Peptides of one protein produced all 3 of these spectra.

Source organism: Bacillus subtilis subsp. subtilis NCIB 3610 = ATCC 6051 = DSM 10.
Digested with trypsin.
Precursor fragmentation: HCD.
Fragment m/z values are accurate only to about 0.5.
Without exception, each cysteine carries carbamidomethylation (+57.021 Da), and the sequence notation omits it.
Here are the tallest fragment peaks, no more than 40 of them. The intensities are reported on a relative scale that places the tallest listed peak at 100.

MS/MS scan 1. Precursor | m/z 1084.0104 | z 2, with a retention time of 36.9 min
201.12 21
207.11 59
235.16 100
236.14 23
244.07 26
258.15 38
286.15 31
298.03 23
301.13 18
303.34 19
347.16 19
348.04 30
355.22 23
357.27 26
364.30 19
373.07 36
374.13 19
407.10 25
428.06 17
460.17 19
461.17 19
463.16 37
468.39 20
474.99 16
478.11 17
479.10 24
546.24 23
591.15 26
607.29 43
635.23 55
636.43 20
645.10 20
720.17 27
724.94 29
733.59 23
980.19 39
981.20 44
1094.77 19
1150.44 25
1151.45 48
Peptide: YALDGAEPAEGITEDSSNTVK
Match confidence: near certain
Identified fragments:
201.12 21 ?
207.11 59 a2
235.16 100 b2
236.14 23 ?
244.07 26 ?
258.15 38 ?
286.15 31 ?
298.03 23 ?
301.13 18 ?
303.34 19 ?
347.16 19 y3
348.04 30 b3
355.22 23 ?
357.27 26 ?
364.30 19 ?
373.07 36 ?
374.13 19 ?
407.10 25 ?
428.06 17 ?
460.17 19 ?
461.17 19 y4
463.16 37 b4
468.39 20 ?
474.99 16 ?
478.11 17 ?
479.10 24 ?
546.24 23 ?
591.15 26 b6
607.29 43 ?
635.23 55 y6
636.43 20 y6 13C
645.10 20 ?
720.17 27 b7
724.94 29 ?
733.59 23 ?
980.19 39 y9
981.20 44 ?
1094.77 19 ?
1150.44 25 y11
1151.45 48 ?

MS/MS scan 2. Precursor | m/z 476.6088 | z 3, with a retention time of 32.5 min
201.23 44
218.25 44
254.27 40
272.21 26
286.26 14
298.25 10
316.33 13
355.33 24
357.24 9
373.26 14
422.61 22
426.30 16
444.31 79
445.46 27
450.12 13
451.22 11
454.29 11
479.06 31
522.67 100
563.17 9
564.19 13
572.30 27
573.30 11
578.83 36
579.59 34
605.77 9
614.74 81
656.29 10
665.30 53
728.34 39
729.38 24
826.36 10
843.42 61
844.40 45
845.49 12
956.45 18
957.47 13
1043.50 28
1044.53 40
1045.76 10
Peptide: VTALSIDGVKPEAK
Match confidence: near certain
Identified fragments:
201.23 44 b2
218.25 44 y2
254.27 40 ?
272.21 26 b3
286.26 14 ?
298.25 10 ?
316.33 13 ?
355.33 24 ?
357.24 9 a4
373.26 14 ?
422.61 22 y8++
426.30 16 y4-H2O
444.31 79 y4
445.46 27 y4 13C
450.12 13 ?
451.22 11 ?
454.29 11 b5-H2O
479.06 31 y9++
522.67 100 y10++
563.17 9 ?
564.19 13 ?
572.30 27 y5
573.30 11 y5 13C
578.83 36 y11++
579.59 34 ?
605.77 9 ?
614.74 81 y12++
656.29 10 ?
665.30 53 y13++
728.34 39 y7
729.38 24 y7 13C
826.36 10 y8-NH3
843.42 61 y8
844.40 45 ?
845.49 12 ?
956.45 18 y9
957.47 13 y9 13C
1043.50 28 y10
1044.53 40 ?
1045.76 10 ?

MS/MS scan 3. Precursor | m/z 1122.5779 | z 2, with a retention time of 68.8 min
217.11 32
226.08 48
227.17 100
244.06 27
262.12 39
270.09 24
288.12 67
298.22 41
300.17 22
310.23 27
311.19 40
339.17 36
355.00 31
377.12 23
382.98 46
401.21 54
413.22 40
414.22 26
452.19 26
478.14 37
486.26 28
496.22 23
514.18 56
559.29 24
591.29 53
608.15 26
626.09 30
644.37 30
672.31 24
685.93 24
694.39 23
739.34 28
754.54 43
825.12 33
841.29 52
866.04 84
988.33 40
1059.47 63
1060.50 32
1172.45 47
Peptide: IIADTPGAIGYLAFSYLTDDK
Match confidence: near certain
Identified fragments:
217.11 32 ?
226.08 48 ?
227.17 100 b2
244.06 27 y2-H2O
262.12 39 y2
270.09 24 a3
288.12 67 ?
298.22 41 b3
300.17 22 ?
310.23 27 ?
311.19 40 ?
339.17 36 ?
355.00 31 ?
377.12 23 y3
382.98 46 ?
401.21 54 ?
413.22 40 b4
414.22 26 ?
452.19 26 ?
478.14 37 y4
486.26 28 a5
496.22 23 b5-H2O
514.18 56 b5
559.29 24 ?
591.29 53 y5
608.15 26 ?
626.09 30 ?
644.37 30 ?
672.31 24 ?
685.93 24 ?
694.39 23 ?
739.34 28 b8
754.54 43 y6
825.12 33 ?
841.29 52 y7
866.04 84 y16++
988.33 40 y8
1059.47 63 y9
1060.50 32 y9 13C
1172.45 47 y10

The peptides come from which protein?
Phosphate-binding protein PstS (pstS, P46338).

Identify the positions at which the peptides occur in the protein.
YALDGAEPAEGITEDSSNTVK (180-200), IIADTPGAIGYLAFSYLTDDK (202-222), VTALSIDGVKPEAK (223-236).

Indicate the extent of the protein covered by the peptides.
Residue count: 56 covered of 300 total (19%).